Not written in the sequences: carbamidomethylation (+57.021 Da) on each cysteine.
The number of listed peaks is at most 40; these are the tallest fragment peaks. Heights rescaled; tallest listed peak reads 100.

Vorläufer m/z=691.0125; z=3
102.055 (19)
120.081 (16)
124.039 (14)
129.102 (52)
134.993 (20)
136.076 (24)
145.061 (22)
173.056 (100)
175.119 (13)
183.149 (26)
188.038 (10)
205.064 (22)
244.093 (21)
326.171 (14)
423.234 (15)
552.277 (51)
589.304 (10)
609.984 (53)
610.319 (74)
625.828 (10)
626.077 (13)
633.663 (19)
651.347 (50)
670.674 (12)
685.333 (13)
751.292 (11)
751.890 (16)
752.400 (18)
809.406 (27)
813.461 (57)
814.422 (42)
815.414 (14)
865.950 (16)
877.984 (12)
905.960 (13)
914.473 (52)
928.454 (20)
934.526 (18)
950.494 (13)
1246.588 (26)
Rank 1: (+43.01)-EAPIDKKGNFNYVEFTR
Assignment confidence: 0.99
Mods: carbamylation on the N-terminus
Elemental formula: C93H139N25O29
Calculated mass: 2070.0171 Da
Intensity explained: 64%
Organism: Homo sapiens
Peak assignments:
102.055: immonium E
120.081: immonium F
136.076: immonium Y
145.061: a1
173.056: b1
175.119: y1
244.093: b2
326.171: int(PID)
423.234: y3
552.277: y4
609.984: y15^3
610.319: y15^3 iso1
633.663: y16^3
651.347: y5
685.333: precursor-NH3^3
751.890: y12^2
809.406: y13^2
865.950: y14^2
905.960: y15-NH3^2
914.473: y15^2
928.454: y7
1246.588: y10

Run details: Sample organism: Homo sapiens. The sample: run type: fraction series; material: ureter tissue; clinical group: healthy; extract: whole tissue protein extract, OFFGel isoelectric focusing prefractionation, tryptic digest; method: Q Exactive, 120 min reversed-phase gradient, DDA; fraction: OFFGel fraction 2. enzyme=trypsin. The method of fragmentation was HCD.